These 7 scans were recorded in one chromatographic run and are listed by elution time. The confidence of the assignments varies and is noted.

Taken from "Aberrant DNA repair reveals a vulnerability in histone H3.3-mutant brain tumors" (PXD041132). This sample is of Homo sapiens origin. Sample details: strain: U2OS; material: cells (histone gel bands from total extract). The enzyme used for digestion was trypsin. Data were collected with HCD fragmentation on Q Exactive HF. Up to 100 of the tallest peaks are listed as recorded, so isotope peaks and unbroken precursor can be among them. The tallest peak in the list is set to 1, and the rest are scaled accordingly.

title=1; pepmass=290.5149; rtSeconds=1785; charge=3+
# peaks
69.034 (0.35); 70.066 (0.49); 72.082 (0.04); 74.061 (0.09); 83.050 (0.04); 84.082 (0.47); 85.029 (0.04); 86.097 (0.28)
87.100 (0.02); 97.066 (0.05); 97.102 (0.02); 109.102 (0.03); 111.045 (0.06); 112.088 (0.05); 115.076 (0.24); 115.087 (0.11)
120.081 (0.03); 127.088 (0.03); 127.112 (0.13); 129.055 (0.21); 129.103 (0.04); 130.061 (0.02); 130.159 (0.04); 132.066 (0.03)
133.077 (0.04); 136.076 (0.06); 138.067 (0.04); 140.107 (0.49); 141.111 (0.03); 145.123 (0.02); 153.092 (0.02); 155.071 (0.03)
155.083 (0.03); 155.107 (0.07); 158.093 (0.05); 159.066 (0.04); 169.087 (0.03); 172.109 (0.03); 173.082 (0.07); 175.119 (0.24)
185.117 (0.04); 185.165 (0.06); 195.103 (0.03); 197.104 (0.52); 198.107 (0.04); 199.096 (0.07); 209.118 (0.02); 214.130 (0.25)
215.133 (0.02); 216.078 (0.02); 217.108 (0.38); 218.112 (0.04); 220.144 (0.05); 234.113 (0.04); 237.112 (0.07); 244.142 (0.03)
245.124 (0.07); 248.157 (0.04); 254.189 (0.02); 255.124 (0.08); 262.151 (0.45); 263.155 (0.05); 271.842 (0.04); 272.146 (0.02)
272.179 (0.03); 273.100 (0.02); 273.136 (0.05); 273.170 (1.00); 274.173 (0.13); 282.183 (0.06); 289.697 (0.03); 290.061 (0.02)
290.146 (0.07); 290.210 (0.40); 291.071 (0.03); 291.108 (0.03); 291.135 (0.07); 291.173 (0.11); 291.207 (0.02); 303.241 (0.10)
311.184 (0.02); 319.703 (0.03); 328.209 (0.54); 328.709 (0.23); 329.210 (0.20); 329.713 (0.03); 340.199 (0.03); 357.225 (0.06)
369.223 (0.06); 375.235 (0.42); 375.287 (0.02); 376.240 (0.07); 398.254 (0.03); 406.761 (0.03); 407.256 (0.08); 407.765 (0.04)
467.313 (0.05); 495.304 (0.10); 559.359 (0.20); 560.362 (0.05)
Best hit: GRPK(prop)LSR, 90%
Matched intensity: 33% | Protein match: Bifunctional arginine demethylase and lysyl-hydroxylase JMJD6 (JMJD6, Q6NYC1)
Peak identities:
70.066,imm(P)
86.097,imm(L/I)
87.100,imm(L/I) M+1
112.088,imm(R-17)
158.093,y1-17
175.119,y1
197.104,b2-17
198.107,b2-17 M+1
214.130,b2
215.133,b2 M+1
244.142,y2-18
245.124,y2-17
248.157,b4(2+)
262.151,y2
263.155,y2 M+1
311.184,b3
319.703,y5-18(2+)
357.225,y3-18
375.235,y3
376.240,y3 M+1
406.761,y6(2+)
467.313,a4
495.304,b4
559.359,y4
560.362,y4 M+1

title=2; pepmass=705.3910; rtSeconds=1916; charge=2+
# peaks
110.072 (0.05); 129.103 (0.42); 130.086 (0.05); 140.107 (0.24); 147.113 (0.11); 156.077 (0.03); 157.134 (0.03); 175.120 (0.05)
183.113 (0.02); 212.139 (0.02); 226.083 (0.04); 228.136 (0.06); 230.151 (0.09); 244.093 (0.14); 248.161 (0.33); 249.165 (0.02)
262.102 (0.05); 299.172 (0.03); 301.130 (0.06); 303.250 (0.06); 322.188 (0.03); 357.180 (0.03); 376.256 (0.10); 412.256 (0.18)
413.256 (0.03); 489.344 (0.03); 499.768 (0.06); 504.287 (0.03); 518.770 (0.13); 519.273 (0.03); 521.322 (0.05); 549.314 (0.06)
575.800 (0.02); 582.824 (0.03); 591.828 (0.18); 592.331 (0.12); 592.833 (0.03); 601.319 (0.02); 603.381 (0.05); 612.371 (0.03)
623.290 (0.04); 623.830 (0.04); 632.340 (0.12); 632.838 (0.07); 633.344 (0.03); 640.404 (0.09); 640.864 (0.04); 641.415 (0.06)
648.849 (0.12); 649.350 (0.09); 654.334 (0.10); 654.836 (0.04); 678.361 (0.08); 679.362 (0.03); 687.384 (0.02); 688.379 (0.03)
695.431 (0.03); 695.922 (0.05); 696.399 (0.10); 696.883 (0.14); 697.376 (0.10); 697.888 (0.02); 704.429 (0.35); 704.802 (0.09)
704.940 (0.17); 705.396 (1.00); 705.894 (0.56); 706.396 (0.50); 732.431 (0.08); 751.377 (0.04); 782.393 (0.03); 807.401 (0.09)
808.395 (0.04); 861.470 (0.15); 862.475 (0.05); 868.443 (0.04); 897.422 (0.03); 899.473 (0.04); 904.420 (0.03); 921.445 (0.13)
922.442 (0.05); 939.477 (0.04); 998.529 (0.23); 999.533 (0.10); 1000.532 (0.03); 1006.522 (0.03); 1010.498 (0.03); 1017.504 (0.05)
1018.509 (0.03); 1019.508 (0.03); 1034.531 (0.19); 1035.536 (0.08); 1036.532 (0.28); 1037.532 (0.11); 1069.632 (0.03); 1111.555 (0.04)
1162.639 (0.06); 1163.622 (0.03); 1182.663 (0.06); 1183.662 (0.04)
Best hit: LNK(prop)HEENLKTK, 90%
Matched intensity: 68% | Protein match: Large ribosomal subunit protein uL29 (RPL35, P42766)
Peak identities:
110.072,imm(H)
129.103,y1-18
130.086,y1-17
147.113,y1
226.083,EN-18 internal
228.136,b2
230.151,y2-18
244.093,EN internal
248.161,y2
249.165,y2 M+1
299.172,NK(prop) internal
322.188,K(prop)H internal
357.180,ENL internal
376.256,y3
412.256,b3
413.256,b3 M+1
489.344,y4
499.768,y8(2+)
521.322,a4
549.314,b4
582.824,y9-18(2+)
591.828,y9(2+)
592.331,y9(2+) M+1
592.833,y9(2+) M+2
603.381,y5
623.830,b10-17(2+)
632.340,b10(2+)
632.838,b10(2+) M+1
633.344,b10(2+) M+2
648.849,y10(2+)
649.350,y10(2+) M+1
678.361,b5
679.362,b5 M+1
696.883,parent-17(2+)
705.396,parent(2+)
705.894,parent(2+) M+1
706.396,parent(2+) M+2
732.431,y6
807.401,b6
861.470,y7
862.475,y7 M+1
904.420,b7-17
921.445,b7
922.442,b7 M+1
998.529,y8
999.533,y8 M+1
1000.532,y8 M+2
1017.504,b8-17
1018.509,b8-17 M+1
1019.508,b8-17 M+2
1034.531,b8
1035.536,b8 M+1
1182.663,y9
1183.662,y9 M+1

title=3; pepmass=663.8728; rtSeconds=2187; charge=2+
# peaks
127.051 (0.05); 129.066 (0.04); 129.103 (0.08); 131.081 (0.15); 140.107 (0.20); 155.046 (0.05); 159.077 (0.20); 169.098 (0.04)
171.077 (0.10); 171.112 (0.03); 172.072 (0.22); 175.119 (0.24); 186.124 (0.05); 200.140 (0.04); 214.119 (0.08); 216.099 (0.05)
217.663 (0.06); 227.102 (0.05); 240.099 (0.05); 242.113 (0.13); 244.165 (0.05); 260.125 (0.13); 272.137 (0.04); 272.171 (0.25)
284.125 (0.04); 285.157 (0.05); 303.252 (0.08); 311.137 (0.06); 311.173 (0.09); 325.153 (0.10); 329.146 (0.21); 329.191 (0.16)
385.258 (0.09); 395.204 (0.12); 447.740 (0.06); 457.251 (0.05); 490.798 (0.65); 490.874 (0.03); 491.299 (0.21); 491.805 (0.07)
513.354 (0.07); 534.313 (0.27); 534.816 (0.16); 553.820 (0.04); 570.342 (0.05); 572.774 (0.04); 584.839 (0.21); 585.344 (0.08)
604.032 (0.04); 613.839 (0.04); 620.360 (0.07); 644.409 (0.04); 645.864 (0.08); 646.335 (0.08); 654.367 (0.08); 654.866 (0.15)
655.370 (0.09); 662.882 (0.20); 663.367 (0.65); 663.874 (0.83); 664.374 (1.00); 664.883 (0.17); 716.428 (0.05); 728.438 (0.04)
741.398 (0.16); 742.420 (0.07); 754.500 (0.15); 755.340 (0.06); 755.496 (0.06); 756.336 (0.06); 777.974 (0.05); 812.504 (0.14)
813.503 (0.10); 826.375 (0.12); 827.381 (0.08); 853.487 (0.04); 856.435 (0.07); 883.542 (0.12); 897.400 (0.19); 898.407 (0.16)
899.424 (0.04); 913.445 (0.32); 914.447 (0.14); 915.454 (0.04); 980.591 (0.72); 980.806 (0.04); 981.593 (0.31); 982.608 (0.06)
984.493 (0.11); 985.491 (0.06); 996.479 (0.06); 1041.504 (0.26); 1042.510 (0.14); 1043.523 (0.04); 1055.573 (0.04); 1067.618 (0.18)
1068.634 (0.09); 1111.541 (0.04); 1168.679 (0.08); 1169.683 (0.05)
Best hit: SATSPEGK(prop)KLPR, 85%
Matched intensity: 53% | Protein match: Elongation factor 2 (EEF2, P13639)
Peak identities:
131.081,a2
159.077,b2
175.119,y1
227.102,PE internal
242.113,b3-18
260.125,b3
272.171,y2
284.125,PEG internal
329.146,b4-18
385.258,y3
490.798,y8(2+)
491.299,y8(2+) M+1
491.805,y8(2+) M+2
513.354,y4
534.313,y9(2+)
534.816,y9(2+) M+1
584.839,y10(2+)
585.344,y10(2+) M+1
620.360,y11(2+)
654.866,parent-18(2+)
655.370,parent-18(2+) M+1
663.874,parent(2+)
664.374,parent(2+) M+1
754.500,y6
755.496,y6 M+1
883.542,y7
980.591,y8
981.593,y8 M+1
1055.573,b10
1067.618,y9
1168.679,y10
1169.683,y10 M+1

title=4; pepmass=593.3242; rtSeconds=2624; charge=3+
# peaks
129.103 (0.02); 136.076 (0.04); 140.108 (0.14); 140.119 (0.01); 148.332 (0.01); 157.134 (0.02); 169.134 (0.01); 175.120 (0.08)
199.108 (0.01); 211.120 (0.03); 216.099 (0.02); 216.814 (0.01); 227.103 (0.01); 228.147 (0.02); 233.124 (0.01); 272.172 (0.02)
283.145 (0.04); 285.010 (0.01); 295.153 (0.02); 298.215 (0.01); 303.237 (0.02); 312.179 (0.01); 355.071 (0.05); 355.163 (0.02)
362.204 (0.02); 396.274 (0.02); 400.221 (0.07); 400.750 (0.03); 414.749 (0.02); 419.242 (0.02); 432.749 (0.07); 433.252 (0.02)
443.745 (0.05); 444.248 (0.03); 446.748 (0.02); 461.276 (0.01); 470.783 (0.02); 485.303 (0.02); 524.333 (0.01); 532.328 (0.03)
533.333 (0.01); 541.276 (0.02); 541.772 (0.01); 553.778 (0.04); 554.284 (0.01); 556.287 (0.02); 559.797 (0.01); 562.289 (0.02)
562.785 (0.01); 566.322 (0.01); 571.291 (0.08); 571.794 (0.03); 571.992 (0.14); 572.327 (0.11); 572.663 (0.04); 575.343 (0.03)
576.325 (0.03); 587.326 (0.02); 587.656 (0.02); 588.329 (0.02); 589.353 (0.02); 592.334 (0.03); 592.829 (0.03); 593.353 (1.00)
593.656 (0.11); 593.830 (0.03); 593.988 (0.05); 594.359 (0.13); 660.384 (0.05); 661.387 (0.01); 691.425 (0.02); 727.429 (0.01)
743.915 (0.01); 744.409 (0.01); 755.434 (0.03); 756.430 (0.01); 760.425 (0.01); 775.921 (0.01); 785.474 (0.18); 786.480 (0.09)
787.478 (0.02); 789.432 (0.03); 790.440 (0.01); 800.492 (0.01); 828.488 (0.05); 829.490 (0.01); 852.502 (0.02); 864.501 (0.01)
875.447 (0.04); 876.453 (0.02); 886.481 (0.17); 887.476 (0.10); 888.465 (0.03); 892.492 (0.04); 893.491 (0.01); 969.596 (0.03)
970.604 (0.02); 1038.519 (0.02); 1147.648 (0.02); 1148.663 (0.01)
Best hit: ARPVM(ox)K(prop)HPEQIFPR, 80%
Peak identities:
175.120,y1
211.120,b2-17
228.147,b2
272.172,y2
355.163,PEQ internal
419.242,y3
443.745,y7(2+)
444.248,y7(2+) M+1
446.748,b7(2+)
532.328,y4
533.333,y4 M+1
559.797,b9(2+)
571.992,parent-64(3+)
572.327,parent-64(3+) M+1
572.663,parent-64(3+) M+2
587.326,parent-18(3+)
587.656,parent-18(3+) M+1
660.384,y5
661.387,y5 M+1
691.425,b6-64
727.429,a6
743.915,y12-64(2+)
755.434,b6
756.430,b6 M+1
775.921,y12(2+)
789.432,y6
790.440,y6 M+1
828.488,b7-64
829.490,b7-64 M+1
875.447,b7-17
876.453,b7-17 M+1
886.481,y7
892.492,b7
893.491,b7 M+1

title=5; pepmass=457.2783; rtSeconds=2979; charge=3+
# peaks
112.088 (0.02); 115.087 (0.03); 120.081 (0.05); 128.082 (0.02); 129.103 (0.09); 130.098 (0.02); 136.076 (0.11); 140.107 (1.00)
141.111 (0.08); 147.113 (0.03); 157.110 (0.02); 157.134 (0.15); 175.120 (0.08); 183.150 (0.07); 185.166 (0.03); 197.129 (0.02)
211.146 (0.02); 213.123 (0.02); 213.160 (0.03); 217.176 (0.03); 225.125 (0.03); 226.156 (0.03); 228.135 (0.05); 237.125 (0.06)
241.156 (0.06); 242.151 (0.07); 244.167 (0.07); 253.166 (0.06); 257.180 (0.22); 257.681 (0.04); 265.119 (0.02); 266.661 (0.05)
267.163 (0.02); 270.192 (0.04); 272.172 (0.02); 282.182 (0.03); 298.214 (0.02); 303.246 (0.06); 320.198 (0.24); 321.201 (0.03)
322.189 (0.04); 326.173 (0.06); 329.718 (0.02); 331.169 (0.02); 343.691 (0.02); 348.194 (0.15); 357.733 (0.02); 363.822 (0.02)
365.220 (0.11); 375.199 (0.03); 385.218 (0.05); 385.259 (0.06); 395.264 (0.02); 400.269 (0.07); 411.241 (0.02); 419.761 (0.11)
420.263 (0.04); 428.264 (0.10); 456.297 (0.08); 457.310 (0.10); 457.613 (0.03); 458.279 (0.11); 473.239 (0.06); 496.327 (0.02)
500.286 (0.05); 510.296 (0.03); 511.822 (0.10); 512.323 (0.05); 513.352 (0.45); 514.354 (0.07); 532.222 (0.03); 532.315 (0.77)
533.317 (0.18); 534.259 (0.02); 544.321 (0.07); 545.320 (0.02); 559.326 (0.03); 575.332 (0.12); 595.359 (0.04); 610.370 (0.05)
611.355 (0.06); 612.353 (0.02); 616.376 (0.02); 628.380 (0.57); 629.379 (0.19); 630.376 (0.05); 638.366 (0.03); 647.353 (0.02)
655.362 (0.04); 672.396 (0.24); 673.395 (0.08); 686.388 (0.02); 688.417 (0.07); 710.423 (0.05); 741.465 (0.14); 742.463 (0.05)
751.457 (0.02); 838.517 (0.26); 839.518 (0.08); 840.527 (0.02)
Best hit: K(prop)YK(prop)PLDLRPK, 90%
Matched intensity: 57% | Protein match: Large ribosomal subunit protein uL29 (RPL35, P42766)
Peak identities:
112.088,imm(R-17)
129.103,y1-18
136.076,imm(Y)
147.113,y1
157.134,a1
183.150,PL-28 internal
211.146,PL internal
226.156,y2-18
244.167,y2
257.180,y4(2+)
257.681,y4(2+) M+1
266.661,b3(2+)
267.163,b3(2+) M+1
270.192,LR internal
282.182,K(prop)P internal
320.198,a2
321.201,a2 M+1
326.173,PLD internal
331.169,b2-17
348.194,b2
385.218,DLR internal
395.264,K(prop)PL internal
400.269,y3
419.761,y7(2+)
420.263,y7(2+) M+1
496.327,y4-17
510.296,K(prop)PLD internal
511.822,y8(2+)
512.323,y8(2+) M+1
513.352,y4
514.354,y4 M+1
532.315,b3
533.317,b3 M+1
595.359,PLDLR internal
610.370,y5-18
611.355,b4-18
612.353,b4-18 M+1
628.380,y5
629.379,y5 M+1
741.465,y6
742.463,y6 M+1
838.517,y7
839.518,y7 M+1
840.527,y7 M+2

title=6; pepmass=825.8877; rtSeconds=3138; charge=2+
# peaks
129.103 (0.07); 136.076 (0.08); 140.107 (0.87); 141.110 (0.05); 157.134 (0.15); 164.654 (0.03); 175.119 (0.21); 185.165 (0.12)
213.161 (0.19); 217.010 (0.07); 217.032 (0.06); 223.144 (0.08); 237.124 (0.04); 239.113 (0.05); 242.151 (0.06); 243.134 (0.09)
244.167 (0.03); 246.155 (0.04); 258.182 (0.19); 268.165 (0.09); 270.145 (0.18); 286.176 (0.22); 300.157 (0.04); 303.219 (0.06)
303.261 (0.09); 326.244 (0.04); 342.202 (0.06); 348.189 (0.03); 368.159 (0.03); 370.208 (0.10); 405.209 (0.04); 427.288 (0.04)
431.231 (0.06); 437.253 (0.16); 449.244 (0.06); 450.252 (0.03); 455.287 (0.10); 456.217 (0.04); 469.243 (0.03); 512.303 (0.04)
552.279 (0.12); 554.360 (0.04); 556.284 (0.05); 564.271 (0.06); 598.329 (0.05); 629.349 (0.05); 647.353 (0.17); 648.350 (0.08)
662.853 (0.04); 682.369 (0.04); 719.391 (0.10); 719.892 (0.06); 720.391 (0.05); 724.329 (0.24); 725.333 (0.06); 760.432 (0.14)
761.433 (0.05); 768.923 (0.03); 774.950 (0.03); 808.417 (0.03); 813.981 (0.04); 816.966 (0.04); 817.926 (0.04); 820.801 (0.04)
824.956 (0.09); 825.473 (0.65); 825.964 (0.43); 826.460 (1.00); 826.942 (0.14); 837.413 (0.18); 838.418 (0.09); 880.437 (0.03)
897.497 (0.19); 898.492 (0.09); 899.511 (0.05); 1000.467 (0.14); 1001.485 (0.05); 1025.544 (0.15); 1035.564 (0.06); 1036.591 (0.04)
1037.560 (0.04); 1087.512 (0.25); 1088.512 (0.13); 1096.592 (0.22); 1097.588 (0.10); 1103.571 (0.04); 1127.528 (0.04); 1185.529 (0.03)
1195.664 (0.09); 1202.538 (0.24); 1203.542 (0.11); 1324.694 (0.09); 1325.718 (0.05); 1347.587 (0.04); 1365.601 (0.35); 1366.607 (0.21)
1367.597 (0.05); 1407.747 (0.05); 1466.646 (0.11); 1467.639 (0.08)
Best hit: K(prop)TYDSYLGDDYVR, 90%
Matched intensity: 32% | Protein match: Serotransferrin (TF, Q29443)
Peak identities:
136.076,imm(Y)
157.134,a1
175.119,y1
258.182,a2
268.165,b2-18
286.176,b2
431.231,b3-18
437.253,y3
449.244,b3
450.252,b3 M+1
552.279,y4
564.271,b4
724.329,y6
725.333,y6 M+1
837.413,y7
838.418,y7 M+1
1000.467,y8
1087.512,y9
1088.512,y9 M+1
1202.538,y10
1203.542,y10 M+1
1347.587,y11-18
1365.601,y11
1366.607,y11 M+1
1466.646,y12
1467.639,y12 M+1

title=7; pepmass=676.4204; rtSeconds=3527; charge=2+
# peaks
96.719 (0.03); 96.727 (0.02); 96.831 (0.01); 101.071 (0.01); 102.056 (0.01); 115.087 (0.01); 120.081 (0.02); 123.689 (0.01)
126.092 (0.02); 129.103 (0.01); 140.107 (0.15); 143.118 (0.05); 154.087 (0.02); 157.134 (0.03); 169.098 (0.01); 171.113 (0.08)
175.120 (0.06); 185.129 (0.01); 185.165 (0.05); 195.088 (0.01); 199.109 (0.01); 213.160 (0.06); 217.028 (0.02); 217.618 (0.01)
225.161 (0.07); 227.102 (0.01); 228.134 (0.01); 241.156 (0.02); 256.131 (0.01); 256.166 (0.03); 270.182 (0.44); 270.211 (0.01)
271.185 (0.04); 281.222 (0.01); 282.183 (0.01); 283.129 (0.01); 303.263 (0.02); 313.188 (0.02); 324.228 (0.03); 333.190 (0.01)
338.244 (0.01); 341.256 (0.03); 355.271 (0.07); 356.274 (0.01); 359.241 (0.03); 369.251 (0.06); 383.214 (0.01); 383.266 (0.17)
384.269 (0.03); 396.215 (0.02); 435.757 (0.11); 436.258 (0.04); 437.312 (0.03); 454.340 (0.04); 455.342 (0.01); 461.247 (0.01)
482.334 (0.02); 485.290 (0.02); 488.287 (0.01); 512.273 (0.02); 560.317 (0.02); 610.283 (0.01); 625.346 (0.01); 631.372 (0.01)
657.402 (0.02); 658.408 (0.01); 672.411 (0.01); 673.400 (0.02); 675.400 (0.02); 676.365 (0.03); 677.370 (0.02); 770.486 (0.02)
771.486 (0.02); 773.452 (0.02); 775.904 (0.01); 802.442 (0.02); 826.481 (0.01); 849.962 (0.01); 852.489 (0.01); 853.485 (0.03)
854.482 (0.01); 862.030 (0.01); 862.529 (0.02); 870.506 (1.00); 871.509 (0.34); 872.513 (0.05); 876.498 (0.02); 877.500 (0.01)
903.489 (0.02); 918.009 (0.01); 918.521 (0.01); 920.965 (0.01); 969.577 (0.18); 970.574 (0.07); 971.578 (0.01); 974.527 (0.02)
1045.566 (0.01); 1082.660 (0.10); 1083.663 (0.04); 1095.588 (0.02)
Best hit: GLVLVPTK(prop)ELAR, 90%
Matched intensity: 73% | Protein match: Probable ATP-dependent RNA helicase DDX56 (DDX56, Q9NY93)
Peak identities:
102.056,imm(E)
143.118,a2
157.134,LA-28 internal
171.113,b2
175.120,y1
185.129,LA internal
185.165,LV-28 internal
199.109,PT internal
213.160,LV internal
270.182,b3
271.185,b3 M+1
355.271,a4
356.274,a4 M+1
359.241,y3
383.266,b4
384.269,b4 M+1
435.757,y7(2+)
436.258,y7(2+) M+1
454.340,a5
455.342,a5 M+1
482.334,b5
485.290,y8(2+)
488.287,y4
512.273,PTK(prop)E internal
672.411,y5
773.452,y6
852.489,y7-18
853.485,y7-17
854.482,y7-17 M+1
870.506,y7
871.509,y7 M+1
872.513,y7 M+2
969.577,y8
970.574,y8 M+1
971.578,y8 M+2
1082.660,y9
1083.663,y9 M+1